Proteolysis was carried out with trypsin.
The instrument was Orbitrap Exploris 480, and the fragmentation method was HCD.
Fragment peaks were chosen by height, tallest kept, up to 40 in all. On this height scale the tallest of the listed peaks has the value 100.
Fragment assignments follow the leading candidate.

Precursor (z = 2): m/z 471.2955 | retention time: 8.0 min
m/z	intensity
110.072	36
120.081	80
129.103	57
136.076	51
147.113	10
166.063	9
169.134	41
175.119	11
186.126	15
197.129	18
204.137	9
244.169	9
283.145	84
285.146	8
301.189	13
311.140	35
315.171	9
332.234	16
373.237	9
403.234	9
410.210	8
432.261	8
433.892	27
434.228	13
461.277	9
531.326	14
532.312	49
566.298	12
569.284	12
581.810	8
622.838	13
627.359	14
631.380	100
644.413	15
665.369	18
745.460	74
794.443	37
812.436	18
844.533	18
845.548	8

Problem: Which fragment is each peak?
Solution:
y1 +R: 175.12
y3 +KE: 432.26
y4 +V: 531.33
y5 +L: 644.41
y6 +T: 745.46
y6 2+: 373.24
y7 +V: 844.53
b2 +PV: 197.13
a2: 169.13

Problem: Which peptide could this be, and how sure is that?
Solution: PVTLVKER
Confidence in the match: high, 99%

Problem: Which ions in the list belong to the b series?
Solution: b2.

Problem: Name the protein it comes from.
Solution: CO dehydrogenase/acetyl-CoA synthase delta subunit (DEACI_1301, A0A8S0Y3A1), residues 2 to 9.